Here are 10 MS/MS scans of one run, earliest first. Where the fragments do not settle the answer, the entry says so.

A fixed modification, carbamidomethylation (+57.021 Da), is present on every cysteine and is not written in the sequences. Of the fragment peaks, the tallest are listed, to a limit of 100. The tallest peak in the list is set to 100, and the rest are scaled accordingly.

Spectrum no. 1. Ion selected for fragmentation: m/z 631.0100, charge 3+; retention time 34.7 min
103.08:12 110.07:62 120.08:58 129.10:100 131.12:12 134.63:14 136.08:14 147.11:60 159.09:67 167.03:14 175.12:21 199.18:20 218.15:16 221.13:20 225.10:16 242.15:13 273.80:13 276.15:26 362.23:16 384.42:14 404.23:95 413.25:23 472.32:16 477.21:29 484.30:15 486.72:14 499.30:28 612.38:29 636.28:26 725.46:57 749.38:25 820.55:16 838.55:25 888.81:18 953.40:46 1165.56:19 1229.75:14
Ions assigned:
H immonium 110.07
F immonium 120.08
y_1-H2O+ 129.10
y_1+ 147.11
a_2+ 221.13
internal HS 225.10
y_3+ 362.23
b_8++ 477.21
y_4+ 499.30
y_5+ 612.38
y_6+ 725.46
y_7-H2O+ 820.55
y_7+ 838.55
b_8+ 953.40
b_10+ 1165.56
Peptide call: FTCKEATDVIIIHSKK isolated at M+1 [90%]

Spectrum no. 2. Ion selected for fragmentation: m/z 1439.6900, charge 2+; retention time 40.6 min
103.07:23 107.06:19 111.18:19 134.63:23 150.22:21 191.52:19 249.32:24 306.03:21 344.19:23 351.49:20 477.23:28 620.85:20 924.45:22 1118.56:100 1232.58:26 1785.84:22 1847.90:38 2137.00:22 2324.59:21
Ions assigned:
y_3-H2O+ 344.19
y_4+ 477.23
y_19++ 924.45
y_11+ 1118.56
y_19+ 1847.90
y_22+ 2137.00
Peptide call: NANSSPVASTTPSASATTNPASATTLDQSK isolated at M+1 [45%] / N[+0.9840]ANSSPVASTTPSASATTNPASATTLDQSK [10%] / NAN[+0.9840]SSPVASTTPSASATTNPASATTLDQSK [5%]
Deamidation and a 13C precursor both add about 1 Da.

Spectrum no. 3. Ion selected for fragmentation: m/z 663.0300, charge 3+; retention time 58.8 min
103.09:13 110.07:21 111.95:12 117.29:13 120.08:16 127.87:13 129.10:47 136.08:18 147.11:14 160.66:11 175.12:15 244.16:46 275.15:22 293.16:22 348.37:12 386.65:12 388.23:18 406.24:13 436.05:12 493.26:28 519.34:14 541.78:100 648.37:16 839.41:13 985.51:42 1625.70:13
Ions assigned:
H immonium 110.07
F immonium 120.08
y_1-H2O+ 129.10
y_1+ 147.11
y_2+ 244.16
b_2-H2O+ 275.15
b_2+ 293.16
b_3-H2O+ 388.23
b_3+ 406.24
y_9++ 493.26
y_10++ 541.78
b_5+ 648.37
y_9+ 985.51
Peptide call: [+42.0106]-LHIIEVGTPPTGNQPFPK [40%]

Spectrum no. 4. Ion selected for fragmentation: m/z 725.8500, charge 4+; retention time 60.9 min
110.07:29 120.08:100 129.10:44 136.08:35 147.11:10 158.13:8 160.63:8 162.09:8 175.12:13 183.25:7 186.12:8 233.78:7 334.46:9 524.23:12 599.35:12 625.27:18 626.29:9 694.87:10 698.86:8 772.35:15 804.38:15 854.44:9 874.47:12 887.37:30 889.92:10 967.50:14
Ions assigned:
H immonium 110.07
F immonium 120.08
internal GK-CO 158.13
y_1+ 175.12
internal GK 186.12
y_4+ 524.23
y_5+ 625.27
y_6+ 772.35
b_15++ 804.38
y_7+ 887.37
Peptide call: LGKLEFAQDAHGQPDVSAFDFTSMMR isolated at M+2 [60%]

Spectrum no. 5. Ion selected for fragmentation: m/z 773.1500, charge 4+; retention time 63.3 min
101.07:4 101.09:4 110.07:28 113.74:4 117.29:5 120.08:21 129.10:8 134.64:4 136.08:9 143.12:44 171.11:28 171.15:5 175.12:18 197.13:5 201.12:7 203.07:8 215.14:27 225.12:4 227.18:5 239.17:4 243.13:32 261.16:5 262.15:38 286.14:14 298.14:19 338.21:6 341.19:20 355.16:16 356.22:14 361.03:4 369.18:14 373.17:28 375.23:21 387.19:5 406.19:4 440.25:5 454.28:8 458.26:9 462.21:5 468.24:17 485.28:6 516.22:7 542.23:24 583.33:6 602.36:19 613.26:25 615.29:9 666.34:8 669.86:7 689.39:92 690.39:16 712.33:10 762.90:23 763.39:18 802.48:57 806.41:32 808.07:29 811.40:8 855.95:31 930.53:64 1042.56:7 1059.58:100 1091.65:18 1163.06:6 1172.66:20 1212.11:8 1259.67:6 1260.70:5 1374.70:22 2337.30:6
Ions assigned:
H immonium 110.07
F immonium 120.08
y_1-H2O+ 129.10
Y immonium 136.08
a_2+ 215.14
b_2-H2O+ 225.12
b_2+ 243.13
b_3-H2O+ 338.21
y_3+ 341.19
b_3+ 356.22
internal VSGE 373.17
y_4+ 454.28
b_4-H2O+ 485.28
internal PPSME 542.23
y_5+ 583.33
internal PPSMEA 613.26
b_5+ 666.34
y_12++ 669.86
y_14++ 762.90
y_15++ 806.41
y_23+++ 808.07
y_16++ 855.95
y_10+ 1091.65
Peptide call: ELLFYPPSMEAVVSGESCPGKLIEIHGK isolated at M+2 [90%]

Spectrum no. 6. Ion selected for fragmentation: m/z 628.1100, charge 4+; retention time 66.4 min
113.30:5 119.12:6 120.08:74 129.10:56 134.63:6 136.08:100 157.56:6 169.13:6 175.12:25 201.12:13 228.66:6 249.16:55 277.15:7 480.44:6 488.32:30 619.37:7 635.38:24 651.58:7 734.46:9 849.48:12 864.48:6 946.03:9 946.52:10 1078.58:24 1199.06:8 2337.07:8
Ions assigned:
F immonium 120.08
Y immonium 136.08
y_1+ 175.12
internal TV 201.12
a_2+ 249.16
b_2+ 277.15
y_4+ 488.32
y_5+ 635.38
y_6+ 734.46
y_7+ 849.48
y_16++ 946.03
y_9+ 1078.58
Peptide call: YLDLLKDTNLIKTQDVFTVIR isolated at M+1 [85%]

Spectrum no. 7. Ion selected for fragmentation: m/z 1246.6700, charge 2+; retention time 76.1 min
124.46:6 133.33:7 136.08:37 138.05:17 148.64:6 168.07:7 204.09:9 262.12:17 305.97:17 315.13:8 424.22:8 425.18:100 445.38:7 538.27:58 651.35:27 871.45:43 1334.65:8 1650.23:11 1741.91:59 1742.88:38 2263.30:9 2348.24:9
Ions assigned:
Y immonium 136.08
b_2+ 262.12
b_3+ 425.18
b_4+ 538.27
b_5+ 651.35
y_15++ 871.45
y_15+ 1741.91
Peptide call: NFYIIVPPLTLNFVEHSISCK isolated at M+1 [90%]

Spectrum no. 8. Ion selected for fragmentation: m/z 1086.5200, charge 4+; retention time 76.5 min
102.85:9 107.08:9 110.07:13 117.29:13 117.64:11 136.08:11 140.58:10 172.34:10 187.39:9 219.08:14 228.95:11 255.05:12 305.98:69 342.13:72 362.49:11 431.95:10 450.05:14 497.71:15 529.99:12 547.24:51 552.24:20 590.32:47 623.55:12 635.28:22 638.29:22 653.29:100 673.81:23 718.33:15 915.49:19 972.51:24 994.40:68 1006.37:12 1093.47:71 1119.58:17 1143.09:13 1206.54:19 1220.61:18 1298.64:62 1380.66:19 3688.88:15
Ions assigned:
H immonium 110.07
Y immonium 136.08
internal AM[+15.9949] 219.08
internal PED 342.13
b_9++ 497.71
b_10++ 547.24
b_5+ 552.24
y_5+ 590.32
b_6-H2O+ 635.28
b_12-H2O++ 638.29
b_6+ 653.29
b_13-H2O++ 673.81
b_14++ 718.33
y_8+ 915.49
y_9+ 972.51
b_9+ 994.40
b_10+ 1093.47
y_10+ 1119.58
y_20++ 1143.09
b_22++ 1206.54
y_11+ 1220.61
y_23++ 1298.64
Peptide call: HGEEVTPEDVLSAAM[+15.9949]YPDVFAHFKDFTATFGPLDSLNTR isolated at M+2 [90%]

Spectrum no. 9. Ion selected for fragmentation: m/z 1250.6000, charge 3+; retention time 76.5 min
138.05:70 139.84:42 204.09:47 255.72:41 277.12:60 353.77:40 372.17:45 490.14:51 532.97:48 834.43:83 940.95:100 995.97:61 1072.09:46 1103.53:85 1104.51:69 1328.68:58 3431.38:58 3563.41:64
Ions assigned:
b_2+ 277.12
y_15++ 834.43
y_18-NH3++ 995.97
y_10+ 1103.53
y_12+ 1328.68
Peptide call: EFFVDDFEELLEVQQPDPNQPKPEGAQMLAMR isolated at M+2 [50%] / EFFVDDFEELLEVQQPDPN[+0.9840]QPKPEGAQMLAMR isolated at M+1 [5%]
Deamidation and a 13C precursor both add about 1 Da.

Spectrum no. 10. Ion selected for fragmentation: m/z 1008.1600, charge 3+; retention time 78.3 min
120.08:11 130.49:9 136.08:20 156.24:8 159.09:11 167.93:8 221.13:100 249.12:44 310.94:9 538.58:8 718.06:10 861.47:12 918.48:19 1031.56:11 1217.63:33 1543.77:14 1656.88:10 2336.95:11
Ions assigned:
F immonium 120.08
Y immonium 136.08
W immonium 159.09
a_2+ 221.13
b_2+ 249.12
y_8+ 861.47
y_9+ 918.48
y_10+ 1031.56
y_13+ 1543.77
y_14+ 1656.88
Peptide call: TFLDDSGSLNWEIYYWIGGEATLDKK isolated at M+1 [55%]

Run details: The sample was obtained from Homo sapiens. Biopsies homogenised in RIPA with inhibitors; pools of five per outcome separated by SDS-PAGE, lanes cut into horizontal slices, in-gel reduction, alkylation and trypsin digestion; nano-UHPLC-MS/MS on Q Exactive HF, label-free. Sample conditions: run type: fraction series; material: kidney cortex biopsy, pooled; fraction: gel slice 06. Proteins were digested with trypsin. Source instrument: Q Exactive HF.